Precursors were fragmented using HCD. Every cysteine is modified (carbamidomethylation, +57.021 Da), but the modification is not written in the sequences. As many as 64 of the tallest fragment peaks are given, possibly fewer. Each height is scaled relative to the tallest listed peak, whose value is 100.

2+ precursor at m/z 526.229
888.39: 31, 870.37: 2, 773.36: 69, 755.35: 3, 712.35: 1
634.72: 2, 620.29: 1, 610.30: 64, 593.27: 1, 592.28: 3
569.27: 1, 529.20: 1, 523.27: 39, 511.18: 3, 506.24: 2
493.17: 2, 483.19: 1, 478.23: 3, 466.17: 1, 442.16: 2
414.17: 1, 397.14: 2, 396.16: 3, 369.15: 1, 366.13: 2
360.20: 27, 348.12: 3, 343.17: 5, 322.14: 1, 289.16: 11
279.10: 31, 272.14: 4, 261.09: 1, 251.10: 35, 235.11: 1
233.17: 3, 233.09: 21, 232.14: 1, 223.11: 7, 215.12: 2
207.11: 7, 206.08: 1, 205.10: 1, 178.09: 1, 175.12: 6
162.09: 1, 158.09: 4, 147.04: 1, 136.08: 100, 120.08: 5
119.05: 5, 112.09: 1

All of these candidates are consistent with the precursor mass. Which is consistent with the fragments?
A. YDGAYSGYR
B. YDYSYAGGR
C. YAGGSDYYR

The peptide is YDYSYAGGR (B). b and y ions with a match: 4 for A, 11 for B and 3 for C.

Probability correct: 99%
Fragment assignments: y1 (175.12), y2 (232.14), y3 (289.16), y4 (360.20), y5 (523.27), y6 (610.30), y7 (773.36), y8 (888.39), b2 (279.10), b3 (442.16), b4 (529.20), y1-NH3 (158.09), y2-NH3 (215.12), y3-NH3 (272.14), y4-NH3 (343.17), y5-NH3 (506.24), y6-H2O (592.28), y6-NH3 (593.27), y7-H2O (755.35), y8-H2O (870.37), b2-H2O (261.09), b4-H2O (511.18), a2 (251.10), a3 (414.17), int. YA-CO (207.11), int. YA (235.11), int. SYA (322.14), int. DYS-H2O (348.12), int. DYS (366.13), R-NH3 immonium (112.09), Y immonium (136.08)